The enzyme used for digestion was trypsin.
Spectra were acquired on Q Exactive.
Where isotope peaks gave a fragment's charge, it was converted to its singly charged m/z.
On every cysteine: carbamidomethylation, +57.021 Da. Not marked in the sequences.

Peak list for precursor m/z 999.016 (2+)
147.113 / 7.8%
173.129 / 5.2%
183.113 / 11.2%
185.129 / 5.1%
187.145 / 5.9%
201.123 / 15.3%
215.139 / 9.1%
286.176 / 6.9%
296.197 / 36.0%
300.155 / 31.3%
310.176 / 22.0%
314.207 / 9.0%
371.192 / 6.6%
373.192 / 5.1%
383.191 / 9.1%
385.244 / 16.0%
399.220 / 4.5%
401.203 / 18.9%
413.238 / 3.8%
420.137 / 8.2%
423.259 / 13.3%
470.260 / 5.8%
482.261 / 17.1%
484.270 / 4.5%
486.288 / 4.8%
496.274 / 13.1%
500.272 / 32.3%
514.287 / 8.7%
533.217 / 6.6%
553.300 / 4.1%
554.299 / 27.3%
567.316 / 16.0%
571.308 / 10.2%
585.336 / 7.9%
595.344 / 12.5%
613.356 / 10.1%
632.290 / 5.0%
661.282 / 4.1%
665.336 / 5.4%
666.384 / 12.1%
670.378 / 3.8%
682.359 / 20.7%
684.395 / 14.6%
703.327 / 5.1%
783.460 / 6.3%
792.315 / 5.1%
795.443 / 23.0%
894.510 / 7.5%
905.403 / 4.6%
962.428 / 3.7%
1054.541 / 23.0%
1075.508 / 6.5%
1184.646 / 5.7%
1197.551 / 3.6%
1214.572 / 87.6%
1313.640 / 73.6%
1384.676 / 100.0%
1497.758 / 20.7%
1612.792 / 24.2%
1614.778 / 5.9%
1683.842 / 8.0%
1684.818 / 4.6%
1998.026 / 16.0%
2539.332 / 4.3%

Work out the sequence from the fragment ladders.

Since the precursor at m/z 999.016 has charge 2+, its neutral mass is 1996.017 Da.

In the y series, reading runs from the C-terminus and begins at water plus a proton (19.018):
y1 147.113: +128.095 = K
y2 310.176: +163.063 = Y
y3 423.259: +113.083 = L/I
y4 554.299: +131.040 = M
y5 682.359: +128.060 = Q
y6 795.443: +113.084 = L/I
y7 894.510: +99.067 = V
y8 1054.541: +160.031 = C(+57.02)
y9 1214.572: +160.031 = C(+57.02)
y10 1313.640: +99.068 = V
y11 1384.676: +71.036 = A
y12 1497.758: +113.082 = L/I
y13 1612.792: +115.034 = D
Remaining mass between the last y ion and MH+: 384.23 = a stretch that the mass alone does not identify

b ladder (N-terminus first), start = proton (1.007):
b2 201.123: +200.116 = a gap (could be L/I + S, or T + V, in either order)
b3 314.207: +113.084 = L/I
b4 385.244: +71.037 = A
b5 500.272: +115.028 = D
b6 613.356: +113.084 = L/I
b7 684.395: +71.039 = A
b8 783.460: +99.065 = V

That gives (200.116 Da)LADLAVCCVLQMLYK; these steps do not settle the rest. I and L are not distinguished.

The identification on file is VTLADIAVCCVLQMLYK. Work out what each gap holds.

- VT: calculated 200.116, observed 200.116
Peptide mass: 1996.020 Da (calculated).

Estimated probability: 99%
Fragment matches:
147.11	y1
310.18	y2
423.26	y3
554.30	y4
682.36	y5
795.44	y6
894.51	y7
1054.54	y8
1214.57	y9
1313.64	y10
1384.68	y11
1497.76	y12
1612.79	y13
201.12	b2
314.21	b3
385.24	b4
500.27	b5
613.36	b6
684.40	b7
783.46	b8
665.34	y5-NH3
1197.55	y9-NH3
183.11	b2-H2O
296.20	b3-H2O
482.26	b5-H2O
595.34	b6-H2O
666.38	b7-H2O
173.13	a2
185.13	int. LA
187.15	int. TL-CO
215.14	int. TL
286.18	int. TLA
300.16	int. LAD
371.19	int. ADIA
373.19	int. CVL
401.20	int. TLAD
413.24	int. LADI
420.14	int. VCC
533.22	int. CCVL